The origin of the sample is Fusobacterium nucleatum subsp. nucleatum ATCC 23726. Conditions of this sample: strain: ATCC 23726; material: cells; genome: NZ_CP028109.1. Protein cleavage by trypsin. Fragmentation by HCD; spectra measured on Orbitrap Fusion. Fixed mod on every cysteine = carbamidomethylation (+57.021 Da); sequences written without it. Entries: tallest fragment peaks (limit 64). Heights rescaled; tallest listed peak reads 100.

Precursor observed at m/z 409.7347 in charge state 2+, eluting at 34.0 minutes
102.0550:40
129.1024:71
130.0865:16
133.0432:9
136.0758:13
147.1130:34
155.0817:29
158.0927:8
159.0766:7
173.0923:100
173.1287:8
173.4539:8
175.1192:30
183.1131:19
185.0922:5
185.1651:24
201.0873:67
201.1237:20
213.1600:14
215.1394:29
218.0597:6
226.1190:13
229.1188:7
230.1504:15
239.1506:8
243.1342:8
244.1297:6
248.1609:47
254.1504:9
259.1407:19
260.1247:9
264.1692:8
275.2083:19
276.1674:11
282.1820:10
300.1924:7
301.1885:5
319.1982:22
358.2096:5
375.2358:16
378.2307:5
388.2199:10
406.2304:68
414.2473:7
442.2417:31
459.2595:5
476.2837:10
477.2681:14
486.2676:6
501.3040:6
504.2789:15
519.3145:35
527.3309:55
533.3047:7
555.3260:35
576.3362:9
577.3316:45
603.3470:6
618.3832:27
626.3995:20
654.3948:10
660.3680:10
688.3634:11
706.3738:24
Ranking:
- AEVISATK	almost certain
PTMs: none | Calculated monoisotopic mass: 817.4545 Da | Intensity explained: 46% | From protein: Ion-translocating oxidoreductase complex subunit B (rnfB, D5RF75) | Organism: Fusobacterium nucleatum | Measured neutral mass: 817.455 Da
Peaks accounted for: 173.0923 a2, 129.1024 y1-H2O, 406.2304 y4, 201.0873 b2, 248.1609 y2, 102.0550 imm(E), 519.3145 y5, 147.1130 y1, 618.3832 y6, 319.1982 y3, 130.0865 y1-NH3, 230.1504 y2-H2O, 388.2199 y4-H2O, 282.1820 internal VIS-H2O, 260.1247 internal SAT, 300.1924 internal VIS, 501.3040 y5-H2O, 301.1885 y3-H2O